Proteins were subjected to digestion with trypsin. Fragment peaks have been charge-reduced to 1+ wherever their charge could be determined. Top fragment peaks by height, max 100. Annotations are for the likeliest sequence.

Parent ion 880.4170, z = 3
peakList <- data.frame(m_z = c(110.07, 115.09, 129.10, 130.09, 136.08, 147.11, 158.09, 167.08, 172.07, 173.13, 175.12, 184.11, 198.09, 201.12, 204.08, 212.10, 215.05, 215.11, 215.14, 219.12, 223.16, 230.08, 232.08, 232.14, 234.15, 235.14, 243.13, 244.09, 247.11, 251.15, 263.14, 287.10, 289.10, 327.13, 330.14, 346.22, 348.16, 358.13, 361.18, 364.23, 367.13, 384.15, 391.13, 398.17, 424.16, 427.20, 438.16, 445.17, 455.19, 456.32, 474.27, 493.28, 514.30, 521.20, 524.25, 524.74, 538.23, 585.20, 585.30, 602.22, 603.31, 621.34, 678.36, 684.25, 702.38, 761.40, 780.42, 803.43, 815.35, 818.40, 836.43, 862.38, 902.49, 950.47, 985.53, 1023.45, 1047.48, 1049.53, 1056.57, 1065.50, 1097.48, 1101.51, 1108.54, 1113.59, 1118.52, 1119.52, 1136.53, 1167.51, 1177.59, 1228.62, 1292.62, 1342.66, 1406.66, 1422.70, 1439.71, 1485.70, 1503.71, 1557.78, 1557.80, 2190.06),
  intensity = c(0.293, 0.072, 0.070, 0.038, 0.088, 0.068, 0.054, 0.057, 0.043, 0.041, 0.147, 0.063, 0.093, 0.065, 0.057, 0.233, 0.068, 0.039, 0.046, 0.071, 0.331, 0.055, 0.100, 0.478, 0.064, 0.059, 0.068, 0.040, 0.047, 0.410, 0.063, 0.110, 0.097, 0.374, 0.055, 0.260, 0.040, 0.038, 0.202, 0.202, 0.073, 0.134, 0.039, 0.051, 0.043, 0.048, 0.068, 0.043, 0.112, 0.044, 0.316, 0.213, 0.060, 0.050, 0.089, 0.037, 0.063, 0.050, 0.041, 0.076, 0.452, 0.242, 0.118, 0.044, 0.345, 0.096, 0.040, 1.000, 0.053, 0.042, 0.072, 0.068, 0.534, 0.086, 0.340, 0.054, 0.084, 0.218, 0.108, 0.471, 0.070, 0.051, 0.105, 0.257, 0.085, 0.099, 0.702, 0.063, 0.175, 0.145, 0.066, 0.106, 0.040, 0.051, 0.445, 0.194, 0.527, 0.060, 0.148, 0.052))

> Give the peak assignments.
y1	175.12
y2	232.14
y3	361.18
y4	474.27
y5	603.31
y6	702.38
y7	803.43
y8	902.49
y9	1049.53
y11	1177.59
y12	1292.62
y13	1406.66
y14	1503.71
b2	251.15
b3	364.23
b4	493.28
b5	621.34
b6	678.36
b8	836.43
b9	950.47
b10	1065.50
b11	1136.53
y1-NH3	158.09
y2-NH3	215.11
y5-H2O	585.30
y9-CH4SO	985.53
y10-CH4SO	1056.57
y11-CH4SO	1113.59
y12-CH4SO	1228.62
y13-CH4SO	1342.66
y14-CH4SO	1439.71
y14-H2O	1485.70
b3-H2O	346.22
b7-H2O	761.40
b10-H2O	1047.48
b10-H2O++	524.25
b11-H2O	1118.52
b11-NH3	1119.52
a2	223.16
a11	1108.54
int. GN	172.07
int. VT-CO	173.13
int. PN-CO	184.11
int. VT	201.12
int. PN	212.10
int. IE-CO	215.14
int. M[Oxidation]V-CO	219.12
int. ND	230.08
int. IE	243.13
int. DGA	244.09
int. M[Oxidation]V	247.11
int. GND	287.10
int. PND	327.13
int. GTGN	330.14
int. M[Oxidation]VT	348.16
int. GNDA	358.13
int. PNDG	384.15
int. DGAM[Oxidation]	391.13
int. NDAP	398.17
int. PNDGA	455.19
int. PNDGAM[Oxidation]	602.22
immonium H	110.07

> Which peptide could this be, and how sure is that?
HIIEQGTGNDAPNDGAM[Oxidation]VTVELEGR [0.99]

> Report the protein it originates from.
peptidylprolyl isomerase (LOC118269798, A0A2H1W3B0, Spodoptera frugiperda), residues 137 to 161.

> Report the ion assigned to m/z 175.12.
The peak at m/z 175.12 comes from y1, that is, the last residue (R), charge 1+.

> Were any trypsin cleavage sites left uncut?
Missed sites: 0.